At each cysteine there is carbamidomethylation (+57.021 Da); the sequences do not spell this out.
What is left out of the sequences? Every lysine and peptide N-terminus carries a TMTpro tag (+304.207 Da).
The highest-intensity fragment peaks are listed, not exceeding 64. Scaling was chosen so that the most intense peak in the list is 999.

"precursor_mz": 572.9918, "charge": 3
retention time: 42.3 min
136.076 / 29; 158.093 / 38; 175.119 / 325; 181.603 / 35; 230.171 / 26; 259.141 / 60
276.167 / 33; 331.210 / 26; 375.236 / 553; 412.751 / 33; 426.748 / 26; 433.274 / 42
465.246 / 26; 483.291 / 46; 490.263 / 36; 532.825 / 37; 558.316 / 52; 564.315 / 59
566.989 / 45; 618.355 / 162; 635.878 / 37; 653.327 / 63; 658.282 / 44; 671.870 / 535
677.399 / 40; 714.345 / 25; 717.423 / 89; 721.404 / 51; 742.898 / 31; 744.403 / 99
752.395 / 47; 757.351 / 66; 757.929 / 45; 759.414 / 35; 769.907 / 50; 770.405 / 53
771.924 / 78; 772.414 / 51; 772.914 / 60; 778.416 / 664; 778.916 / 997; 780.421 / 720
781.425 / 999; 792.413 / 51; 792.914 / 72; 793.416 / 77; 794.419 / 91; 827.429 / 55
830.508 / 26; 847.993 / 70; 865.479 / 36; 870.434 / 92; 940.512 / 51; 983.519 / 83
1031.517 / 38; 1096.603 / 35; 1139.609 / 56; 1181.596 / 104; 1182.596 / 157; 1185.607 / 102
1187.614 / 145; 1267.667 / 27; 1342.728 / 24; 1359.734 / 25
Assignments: none made
First choice: unidentified

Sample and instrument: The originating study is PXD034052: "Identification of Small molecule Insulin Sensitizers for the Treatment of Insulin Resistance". Organism of origin: Mus musculus. Conditions of this sample: multiplex: pooled TMTpro-16plex channels of mixed experimental conditions. Digestion protease: trypsin. Instrument: Orbitrap Eclipse (fragmentation by HCD).